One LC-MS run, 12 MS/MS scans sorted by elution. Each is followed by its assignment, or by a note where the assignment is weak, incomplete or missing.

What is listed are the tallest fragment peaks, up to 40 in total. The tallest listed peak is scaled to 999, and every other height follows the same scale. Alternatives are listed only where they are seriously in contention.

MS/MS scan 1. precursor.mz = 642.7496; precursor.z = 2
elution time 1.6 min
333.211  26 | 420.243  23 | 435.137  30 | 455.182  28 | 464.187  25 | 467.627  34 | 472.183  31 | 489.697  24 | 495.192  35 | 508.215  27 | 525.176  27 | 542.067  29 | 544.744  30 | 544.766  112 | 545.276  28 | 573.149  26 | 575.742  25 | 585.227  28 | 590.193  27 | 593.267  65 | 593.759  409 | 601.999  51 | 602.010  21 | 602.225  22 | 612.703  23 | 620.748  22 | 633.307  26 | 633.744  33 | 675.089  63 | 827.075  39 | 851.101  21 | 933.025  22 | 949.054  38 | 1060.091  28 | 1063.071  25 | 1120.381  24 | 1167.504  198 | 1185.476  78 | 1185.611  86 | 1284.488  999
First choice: RES[Phospho]ASS[Phospho]SSSVK
Confidence: speculative, 10%
Alternatives: RES[Phospho]ASSS[Phospho]SSVK (speculative, 10%); RES[Phospho]AS[Phospho]SSSSVK (speculative, 10%); RESAS[Phospho]S[Phospho]SSSVK (speculative, 5%)
Peak assignments for the first candidate: 1284.49 = precursor; 593.76 = precursor-H3PO4^2; 633.74 = precursor-H2O^2; 435.14 = b3-H2O; 333.21 = y3; 1120.38 = b10-H2O; 420.24 = y4

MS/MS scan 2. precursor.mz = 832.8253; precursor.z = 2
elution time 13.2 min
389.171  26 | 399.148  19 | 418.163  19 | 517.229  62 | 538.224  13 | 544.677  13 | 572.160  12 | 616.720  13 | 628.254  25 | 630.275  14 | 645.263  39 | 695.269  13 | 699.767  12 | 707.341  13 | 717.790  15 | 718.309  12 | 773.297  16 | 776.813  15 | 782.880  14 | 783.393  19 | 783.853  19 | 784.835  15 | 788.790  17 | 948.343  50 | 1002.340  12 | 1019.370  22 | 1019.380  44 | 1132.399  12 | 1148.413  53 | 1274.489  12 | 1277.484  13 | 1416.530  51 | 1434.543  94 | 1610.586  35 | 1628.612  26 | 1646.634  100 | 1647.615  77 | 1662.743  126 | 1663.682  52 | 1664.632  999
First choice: TEGTQEADQY[Phospho]ADEK
Confidence: good, 90%
Calculated mass: 1663.6251 Da
Mass error: +6.6 ppm
Intensity explained: 64%
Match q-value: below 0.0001
Stretches of unproven order: T1-E2, G3-T4, D8-K14
Peak assignments: 1664.63 = precursor; 1434.54 = y12; 517.23 = b5; 1148.41 = y9; 1416.53 = y12-H2O; 948.34 = y7; 389.17 = b4; 628.25 = b6-H2O; 1019.37 = y8; 773.30 = y13-H2O^2; 1002.34 = y8-NH3

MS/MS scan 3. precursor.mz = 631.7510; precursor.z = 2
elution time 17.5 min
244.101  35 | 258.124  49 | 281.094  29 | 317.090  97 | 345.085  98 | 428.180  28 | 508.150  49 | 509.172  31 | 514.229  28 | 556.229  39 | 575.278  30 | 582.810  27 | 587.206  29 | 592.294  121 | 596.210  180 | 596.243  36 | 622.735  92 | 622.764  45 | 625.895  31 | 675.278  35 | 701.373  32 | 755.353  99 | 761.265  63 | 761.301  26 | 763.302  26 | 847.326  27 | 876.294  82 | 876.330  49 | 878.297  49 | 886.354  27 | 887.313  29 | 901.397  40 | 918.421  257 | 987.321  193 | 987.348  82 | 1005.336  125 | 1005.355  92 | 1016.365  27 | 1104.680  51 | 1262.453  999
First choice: TY[Phospho]YYNTETK
Confidence: good, 90%
Calculated mass: 1261.4904 Da
Mass error: -2.3 ppm
Intensity explained: 22%
Stretches of unproven order: T1-Y2, N5-K9
Peak assignments: 918.42 = y7; 592.29 = y5; 755.35 = y6; 345.09 = b2; 317.09 = a2; 508.15 = b3; 901.40 = y7-NH3

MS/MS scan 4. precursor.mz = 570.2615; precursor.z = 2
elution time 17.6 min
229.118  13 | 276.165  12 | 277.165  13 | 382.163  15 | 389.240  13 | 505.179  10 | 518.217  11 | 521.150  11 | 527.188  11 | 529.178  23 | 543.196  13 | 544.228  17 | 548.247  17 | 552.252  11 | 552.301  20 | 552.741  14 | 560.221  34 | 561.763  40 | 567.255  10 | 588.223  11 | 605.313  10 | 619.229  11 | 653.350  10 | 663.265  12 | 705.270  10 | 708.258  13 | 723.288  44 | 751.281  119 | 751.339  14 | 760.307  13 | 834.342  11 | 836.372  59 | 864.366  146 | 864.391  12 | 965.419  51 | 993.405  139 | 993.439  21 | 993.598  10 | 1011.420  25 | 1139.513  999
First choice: SRY[Phospho]TYLEK
Confidence: firm, 98%
Calculated mass: 1138.5060 Da
Mass error: +2.2 ppm
Intensity explained: 80%
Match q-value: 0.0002
Stretches of unproven order: S1-Y3
Peak assignments: 1139.51 = precursor; 864.37 = b6; 993.41 = b7; 751.28 = b5; 836.37 = a6; 965.42 = a7; 723.29 = a5; 560.22 = a4; 552.30 = y4; 389.24 = y3; 588.22 = b4; 653.35 = y5

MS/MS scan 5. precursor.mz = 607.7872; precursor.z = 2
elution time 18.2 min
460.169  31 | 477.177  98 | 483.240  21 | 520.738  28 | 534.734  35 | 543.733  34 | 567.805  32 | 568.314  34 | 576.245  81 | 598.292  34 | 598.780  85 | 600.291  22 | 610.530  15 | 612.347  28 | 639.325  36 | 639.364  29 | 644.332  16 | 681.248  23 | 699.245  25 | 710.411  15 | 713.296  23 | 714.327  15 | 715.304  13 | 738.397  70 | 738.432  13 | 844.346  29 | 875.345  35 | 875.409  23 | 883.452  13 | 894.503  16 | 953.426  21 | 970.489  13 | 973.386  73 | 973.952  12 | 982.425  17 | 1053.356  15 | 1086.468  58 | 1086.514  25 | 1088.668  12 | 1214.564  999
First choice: KLEMHVYS[Phospho]K
Confidence: tentative, 60%
Alternatives: KLEMHVY[Phospho]SK (speculative, 35%)
Peak assignments for the first candidate: 1214.56 = precursor; 477.18 = y3; 598.78 = precursor-H2O^2; 576.25 = y4; 973.39 = y7; 738.40 = b6; 1086.47 = y8; 639.33 = b5; 534.73 = b8^2; 543.73 = y8^2; 844.35 = y6; 713.30 = y5; 875.41 = y7-H3PO4; 970.49 = b8-H3PO4; 883.45 = b7-H2O

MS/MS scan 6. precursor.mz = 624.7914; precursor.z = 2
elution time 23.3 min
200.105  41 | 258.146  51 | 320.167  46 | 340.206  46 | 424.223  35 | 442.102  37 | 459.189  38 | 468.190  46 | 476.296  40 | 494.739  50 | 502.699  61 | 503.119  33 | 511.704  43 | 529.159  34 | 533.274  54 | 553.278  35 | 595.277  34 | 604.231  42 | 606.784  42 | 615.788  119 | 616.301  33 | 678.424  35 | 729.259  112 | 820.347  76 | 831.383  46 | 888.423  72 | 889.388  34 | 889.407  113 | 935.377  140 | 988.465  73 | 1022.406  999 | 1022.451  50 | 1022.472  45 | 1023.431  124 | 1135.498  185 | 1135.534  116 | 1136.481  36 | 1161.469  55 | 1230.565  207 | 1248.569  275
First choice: ILSDTY[Phospho]TVEK
Confidence: good, 90%
Calculated mass: 1247.5687 Da
Mass error: -0.3 ppm
Intensity explained: 54%
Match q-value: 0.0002
Stretches of unproven order: T5-K10
Peak assignments: 1022.41 = y8; 1248.57 = precursor; 1135.50 = y9; 935.38 = y7; 615.79 = precursor-H2O^2; 820.35 = y6; 502.70 = y8-H2O^2; 258.15 = y2-H2O; 468.19 = y7^2; 511.70 = y8^2; 459.19 = y7-H2O^2

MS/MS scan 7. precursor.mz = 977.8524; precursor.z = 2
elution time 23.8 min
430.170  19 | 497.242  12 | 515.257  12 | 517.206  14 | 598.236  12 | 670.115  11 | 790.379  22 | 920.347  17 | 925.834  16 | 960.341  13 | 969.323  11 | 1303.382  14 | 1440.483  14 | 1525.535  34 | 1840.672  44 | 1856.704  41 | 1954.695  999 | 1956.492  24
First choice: DWQSY[Phospho]YY[Phospho]HHPQDR
Confidence: tentative, 50%
Alternatives: DWQSY[Phospho]Y[Phospho]YHHPQDR (speculative, 30%); DWQSYY[Phospho]Y[Phospho]HHPQDR (speculative, 5%)
Peak assignments for the first candidate: 1954.70 = precursor; 1525.54 = y10; 430.17 = b3; 920.35 = y12^2; 517.21 = b4; 1303.38 = b8; 497.24 = y4-H2O; 515.26 = y4; 598.24 = y8^2; 969.32 = precursor-NH3^2

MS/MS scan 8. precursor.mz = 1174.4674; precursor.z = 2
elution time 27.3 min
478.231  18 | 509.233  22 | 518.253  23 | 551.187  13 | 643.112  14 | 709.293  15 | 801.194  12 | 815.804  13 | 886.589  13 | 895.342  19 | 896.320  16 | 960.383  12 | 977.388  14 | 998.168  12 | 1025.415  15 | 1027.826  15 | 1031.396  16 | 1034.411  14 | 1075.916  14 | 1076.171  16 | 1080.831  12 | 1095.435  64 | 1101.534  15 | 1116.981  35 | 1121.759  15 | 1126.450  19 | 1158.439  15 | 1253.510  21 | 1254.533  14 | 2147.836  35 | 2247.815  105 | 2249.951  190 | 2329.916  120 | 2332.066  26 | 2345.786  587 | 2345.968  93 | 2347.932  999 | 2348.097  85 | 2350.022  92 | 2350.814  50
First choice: SLS[Phospho]NSNPDISGTPTS[Phospho]PDDEVR
Confidence: speculative, 25%
Alternatives: SLSNS[Phospho]NPDISGTPTS[Phospho]PDDEVR (speculative, 20%); S[Phospho]LSNSNPDISGTPTS[Phospho]PDDEVR (speculative, 10%)
Peak assignments for the first candidate: 2347.93 = precursor; 1095.44 = b10; 2147.84 = y19; 518.25 = y4; 1253.51 = b12; 1025.42 = y19-H3PO4^2; 551.19 = b5-H2O

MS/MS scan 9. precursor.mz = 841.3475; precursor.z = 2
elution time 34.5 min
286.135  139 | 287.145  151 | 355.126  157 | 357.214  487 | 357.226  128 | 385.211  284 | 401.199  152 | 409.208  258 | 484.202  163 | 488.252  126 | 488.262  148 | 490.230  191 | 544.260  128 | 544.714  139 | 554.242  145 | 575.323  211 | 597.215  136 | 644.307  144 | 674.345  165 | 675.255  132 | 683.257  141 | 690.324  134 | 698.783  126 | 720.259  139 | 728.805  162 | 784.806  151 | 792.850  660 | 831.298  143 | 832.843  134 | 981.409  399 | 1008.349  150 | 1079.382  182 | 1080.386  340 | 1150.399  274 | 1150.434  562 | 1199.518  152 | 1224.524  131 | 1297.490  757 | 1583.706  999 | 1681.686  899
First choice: IDGVFAAC[Carbamidomethyl]QSGS[Phospho]FDK
Confidence: fair, 65%
Alternatives: IDGVFAAC[Carbamidomethyl]QS[Phospho]GSFDK (speculative, 30%)
Peak assignments for the first candidate: 1681.69 = precursor; 1297.49 = y11; 1150.43 = y10; 357.21 = a4; 981.41 = y9-H3PO4; 385.21 = b4; 409.21 = y3; 1079.38 = y9; 674.35 = b7; 1199.52 = y11-H3PO4; 784.81 = y14^2; 1008.35 = y8; 831.30 = y7-NH3; 286.14 = b3; 720.26 = y6; 832.84 = precursor-NH3^2; 698.78 = y12^2

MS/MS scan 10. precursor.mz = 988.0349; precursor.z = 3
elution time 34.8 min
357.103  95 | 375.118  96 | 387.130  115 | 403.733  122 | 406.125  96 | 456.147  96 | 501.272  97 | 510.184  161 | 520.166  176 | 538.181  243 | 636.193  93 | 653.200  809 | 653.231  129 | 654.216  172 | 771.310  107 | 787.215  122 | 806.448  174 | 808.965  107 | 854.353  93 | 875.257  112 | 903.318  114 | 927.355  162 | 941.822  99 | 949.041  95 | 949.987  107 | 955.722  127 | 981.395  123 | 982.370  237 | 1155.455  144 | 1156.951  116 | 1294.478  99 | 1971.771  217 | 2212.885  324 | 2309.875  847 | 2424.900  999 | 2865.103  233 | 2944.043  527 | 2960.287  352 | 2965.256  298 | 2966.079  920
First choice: DGDSYDPY[Phospho]DFS[Phospho]DTEEEMPQVHTPK
Confidence: speculative, 35%
Alternatives: DGDSYDPY[Phospho]DFSDT[Phospho]EEEMPQVHTPK (speculative, 20%)
Peak assignments for the first candidate: 2424.90 = y19; 2309.88 = y18; 653.20 = b6; 538.18 = b5; 982.37 = precursor-NH3^3; 520.17 = b5-H2O; 806.45 = y7; 510.18 = a5; 1155.46 = y18^2; 403.73 = y7^2; 1294.48 = y20^2; 375.12 = b4; 357.10 = b4-H2O; 854.35 = y14^2

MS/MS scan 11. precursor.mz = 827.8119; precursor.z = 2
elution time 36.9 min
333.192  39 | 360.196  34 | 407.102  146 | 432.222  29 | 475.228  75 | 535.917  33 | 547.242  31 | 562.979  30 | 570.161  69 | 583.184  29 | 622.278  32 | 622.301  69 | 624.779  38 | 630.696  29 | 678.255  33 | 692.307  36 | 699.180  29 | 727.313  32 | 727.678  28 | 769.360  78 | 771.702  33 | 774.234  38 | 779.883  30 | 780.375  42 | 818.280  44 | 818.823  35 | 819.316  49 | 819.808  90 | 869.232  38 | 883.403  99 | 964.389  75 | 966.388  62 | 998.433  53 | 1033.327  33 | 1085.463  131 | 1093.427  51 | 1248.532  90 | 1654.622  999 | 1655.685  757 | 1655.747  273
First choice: YY[Phospho]YSDNFFDGQR
Confidence: good, 85%
Alternatives: Y[Phospho]YYSDNFFDGQR (speculative, 15%)
Calculated mass: 1653.6137 Da
Mass error: -2.7 ppm
Intensity explained: 52%
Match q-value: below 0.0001
Stretches of unproven order: Y1-Y2, G10-R12
Peak assignments for the first candidate: 1654.62 = precursor; 407.10 = b2; 1085.46 = y9; 883.40 = y7; 1248.53 = y10; 769.36 = y6; 475.23 = y4; 570.16 = b3; 622.30 = y5; 998.43 = y8; 819.32 = precursor-NH3^2; 624.78 = y10^2; 869.23 = b6-NH3; 818.82 = precursor-H2O^2; 360.20 = y3; 1033.33 = b7

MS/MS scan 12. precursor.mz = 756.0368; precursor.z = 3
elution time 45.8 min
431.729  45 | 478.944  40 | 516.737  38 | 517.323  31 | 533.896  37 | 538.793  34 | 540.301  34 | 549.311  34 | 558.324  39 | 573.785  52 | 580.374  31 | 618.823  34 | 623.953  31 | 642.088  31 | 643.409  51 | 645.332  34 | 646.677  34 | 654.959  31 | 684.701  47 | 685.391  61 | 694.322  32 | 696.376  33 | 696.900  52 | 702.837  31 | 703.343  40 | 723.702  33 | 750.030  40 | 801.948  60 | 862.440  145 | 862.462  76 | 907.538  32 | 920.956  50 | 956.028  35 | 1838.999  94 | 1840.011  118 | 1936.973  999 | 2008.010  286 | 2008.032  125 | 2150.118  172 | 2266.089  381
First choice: EEAPAS[Phospho]PLRPLYPQIS[Phospho]PLK
Confidence: tentative, 55%
Peak assignments: 1936.97 = y16; 2266.09 = precursor; 2008.01 = y17; 862.44 = y7; 1840.01 = y16-H3PO4+i; 1839.00 = y16-H3PO4; 431.73 = y7^2; 703.34 = b12^2+i; 750.03 = precursor-H2O^3; 696.38 = y11^2; 694.32 = b12-NH3^2; 702.84 = b12^2

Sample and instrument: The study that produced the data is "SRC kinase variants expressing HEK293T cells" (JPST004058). The sample under study is from Homo sapiens. Conditions of this sample: strain: HEK293T; material: cell lysate; extract: TiO2 phosphopeptide enrichment. The digesting enzyme was trypsin.